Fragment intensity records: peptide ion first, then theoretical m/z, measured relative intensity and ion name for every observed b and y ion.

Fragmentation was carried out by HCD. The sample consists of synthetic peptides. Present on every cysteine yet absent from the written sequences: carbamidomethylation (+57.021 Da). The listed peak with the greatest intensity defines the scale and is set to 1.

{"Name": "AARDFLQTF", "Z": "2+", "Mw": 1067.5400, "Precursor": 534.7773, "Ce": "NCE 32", "mass": [143.081,166.086,267.134,299.183,337.685,401.714,414.210,452.238,561.278,674.362,802.421,903.468], "int": [0.010,0.660,0.591,0.028,0.036,0.037,0.070,0.031,0.319,0.789,1.000,0.139], "assignment": ["b2+","y1+","y2+","b3+","b6++","b7++","b4+","b8++","b5+","b6+","b7+","b8+"]}

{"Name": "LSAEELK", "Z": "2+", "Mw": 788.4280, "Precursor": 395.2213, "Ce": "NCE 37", "mass": [147.113,201.123,260.197,389.239,518.282,589.319,676.351], "int": [1.000,0.596,0.550,0.163,0.104,0.200,0.474], "assignment": ["y1+","b2+","y2+","y3+","y4+","y5+","y6+"]}

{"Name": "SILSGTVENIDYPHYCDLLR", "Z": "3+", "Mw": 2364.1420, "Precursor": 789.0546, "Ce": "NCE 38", "mass": [175.119,201.123,288.203,314.207,401.239,401.287,458.261,488.737,516.314,537.263,559.309,618.795,676.345,732.851,789.872,839.408,854.393,903.928,976.467,1073.520,1236.583,1351.610,1464.694,1578.737,1707.780], "int": [0.213,1.000,0.049,0.097,0.013,0.315,0.019,0.174,0.062,0.204,0.013,0.047,0.175,0.019,0.033,0.217,0.035,0.016,0.139,0.795,0.278,0.256,0.066,0.081,0.034], "assignment": ["y1+","b2+","y2+","b3+","b4+","y3+","b5+","y7++","y4+","y8++","b6+","y9++","y5+","y11++","y12++","y6+","y13++","y14++","y7+","y8+","y9+","y10+","y11+","y12+","y13+"]}

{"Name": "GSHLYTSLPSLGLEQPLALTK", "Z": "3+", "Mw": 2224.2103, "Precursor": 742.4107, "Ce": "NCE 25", "mass": [147.113,248.160,282.120,321.713,361.245,385.742,395.204,430.219,432.282,450.263,478.745,506.806,522.261,535.316,545.366,558.267,578.803,591.858,607.314,642.419,659.315,663.856,683.901,746.347,770.477,792.407,859.431,897.475,899.520,932.994,956.484,989.536,1012.604,1043.516,1069.625,1156.600,1182.709,1213.621,1269.741,1326.705,1366.794,1455.748], "int": [0.155,0.417,0.041,0.050,0.220,0.031,0.086,0.066,0.183,0.108,0.089,0.085,0.133,0.059,0.022,0.100,0.068,0.096,0.383,1.000,0.092,0.133,0.837,0.129,0.445,0.064,0.605,0.043,0.776,0.038,0.028,0.034,0.229,0.143,0.661,0.101,0.068,0.208,0.049,0.062,0.058,0.039], "assignment": ["y1+","y2+","b3+","y6++","y3+","y7++","b4+","b8++","y4+","y8++","b9++","y9++","b10++","y10++","y5+","b5+","b11++","y11++","b12++","y6+","b6+","b13++","y13++","b7+","y7+","b15++","b8+","b17++","y8+","b18++","b9+","b19++","y9+","b10+","y10+","b11+","y11+","b12+","y12+","b13+","y13+","b14+"]}

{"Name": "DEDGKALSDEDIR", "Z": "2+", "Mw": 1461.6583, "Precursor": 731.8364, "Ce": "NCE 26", "mass": [175.119,245.077,288.203,360.104,403.230,417.125,523.777,532.273,545.220,552.288,609.802,616.257,647.299,674.323,729.341,734.332,816.373,847.416,918.453,931.400,1046.548,1060.443,1103.569,1175.470,1218.596,1288.554], "int": [0.065,0.077,1.000,0.060,0.041,0.091,0.046,0.137,0.104,0.293,0.251,0.198,0.060,0.235,0.188,0.390,0.083,0.352,0.630,0.107,0.029,0.029,0.028,0.443,0.028,0.010], "assignment": ["y1+","b2+","y2+","b3+","y3+","b4+","y9++","y4+","b5+","y10++","y11++","b6+","y5+","y12++","b7+","y6+","b8+","y7+","y8+","b9+","y9+","b10+","y10+","b11+","y11+","b12+"]}

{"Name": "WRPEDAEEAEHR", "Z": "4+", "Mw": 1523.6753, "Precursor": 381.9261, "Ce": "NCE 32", "mass": [156.593,175.119,256.632,312.178,343.188,394.839,421.194,441.220,446.873,512.258,641.300,684.310,755.347,770.343,884.390,956.407], "int": [0.204,0.680,0.109,1.000,0.110,0.028,0.085,0.444,0.046,0.672,0.461,0.134,0.052,0.159,0.034,0.045], "assignment": ["y2++","y1+","y4++","y2+","b2+","y10+++","y7++","y3+","y11+++","y4+","y5+","b5+","b6+","y6+","b7+","y8+"]}

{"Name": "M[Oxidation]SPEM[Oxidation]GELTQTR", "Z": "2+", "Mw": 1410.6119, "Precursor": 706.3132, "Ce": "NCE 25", "mass": [175.119,235.075,276.167,332.127,404.225,461.170,476.232,505.273,540.753,589.280,608.205,618.357,632.796,665.227,747.400,794.270,804.421,907.354,951.456,1008.401,1080.499,1136.460,1177.552,1237.508,1264.584], "int": [0.017,0.127,0.036,0.007,0.039,0.025,0.008,0.072,0.006,1.000,0.028,0.060,0.034,0.005,0.017,0.017,0.092,0.014,0.050,0.006,0.017,0.005,0.126,0.003,0.009], "assignment": ["y1+","b2+","y2+","b3+","y3+","b4+","y8++","y4+","y9++","y10++","b5+","y5+","y11++","b6+","y6+","b7+","y7+","b8+","y8+","b9+","y9+","b10+","y10+","b11+","y11+"]}

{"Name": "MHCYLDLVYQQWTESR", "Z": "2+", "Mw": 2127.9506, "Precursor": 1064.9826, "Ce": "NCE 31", "mass": [175.119,262.151,269.107,391.194,429.137,492.241,592.201,678.321,705.285,806.379,820.312,933.396,934.438,999.462,1032.464,1097.501,1195.527,1196.569,1309.654,1323.586,1424.680,1451.645,1537.765,1700.828,1860.859], "int": [0.035,0.146,1.000,0.070,0.559,0.137,0.214,0.127,0.202,0.182,0.316,0.273,0.256,0.354,0.359,0.874,0.073,0.454,0.358,0.030,0.431,0.040,0.271,0.244,0.267], "assignment": ["y1+","y2+","b2+","y3+","b3+","y4+","b4+","y5+","b5+","y6+","b6+","b7+","y7+","y15++","b8+","y8+","b9+","y9+","y10+","b10+","y11+","b11+","y12+","y13+","y14+"]}

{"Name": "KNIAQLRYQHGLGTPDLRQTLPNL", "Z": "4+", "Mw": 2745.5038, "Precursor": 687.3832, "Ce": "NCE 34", "mass": [132.102,243.145,246.145,343.198,356.229,418.235,427.266,437.242,474.937,493.944,494.290,557.329,558.320,626.849,655.360,688.048,711.902,730.735,731.403,740.413,764.417,790.936,802.112,834.463,872.477,873.477,896.976,954.573,1095.598,1115.632], "int": [0.333,0.041,0.080,0.289,0.037,0.016,0.020,0.048,0.014,0.025,0.028,0.068,0.032,0.082,0.125,1.000,0.073,0.019,0.028,0.064,0.202,0.074,0.178,0.023,0.071,0.079,0.107,0.020,0.019,0.024], "assignment": ["y1+","b2+","y2+","y3+","b3+","b10+++","b4+","b11+++","b12+++","b13+++","b8++","y5+","b9++","b10++","b11++","b18+++","b12++","b19+++","y19+++","b13++","b20+++","b14++","b21+++","b22+++","b23+++","y23+++","b16++","y8+","b19++","b9+"]}

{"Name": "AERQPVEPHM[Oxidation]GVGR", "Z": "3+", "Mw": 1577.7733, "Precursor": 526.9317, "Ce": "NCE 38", "mass": [175.119,201.087,232.140,243.127,268.136,291.653,331.209,336.666,341.188,357.188,385.192,388.230,405.709,454.235,485.247,499.248,522.765,535.266,582.299,596.282,672.325,681.368,769.377,810.410,898.420,907.463], "int": [0.095,0.056,0.046,0.071,0.029,0.198,0.030,0.230,0.073,0.174,0.236,0.472,0.052,0.070,0.486,0.014,0.073,0.254,0.043,0.035,0.078,0.279,0.093,1.000,0.025,0.106], "assignment": ["y1+","b2+","y2+","b4++","y5++","b5++","y3+","y6++","b6++","b3+","y7++","y4+","b7++","b8++","b4+","y9++","b9++","y5+","b5+","b10++","y6+","b6+","y7+","b7+","y8+","b8+"]}

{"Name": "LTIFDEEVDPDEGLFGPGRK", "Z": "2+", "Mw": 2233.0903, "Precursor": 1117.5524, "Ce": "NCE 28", "mass": [215.139,457.288,514.310,590.318,661.378,822.897,831.484,848.404,953.945,960.526,1010.487,1044.500,1062.499,1172.606,1287.633,1386.701,1515.744,1644.786,1759.813], "int": [0.035,0.082,0.132,0.043,0.049,0.038,0.076,0.118,0.161,0.155,0.127,0.090,0.249,1.000,0.307,0.147,0.042,0.081,0.042], "assignment": ["b2+","y4+","y5+","b5+","y6+","y15++","y8+","b7+","y17++","y9+","y18++","b19++","b9+","y11+","y12+","y13+","y14+","y15+","y16+"]}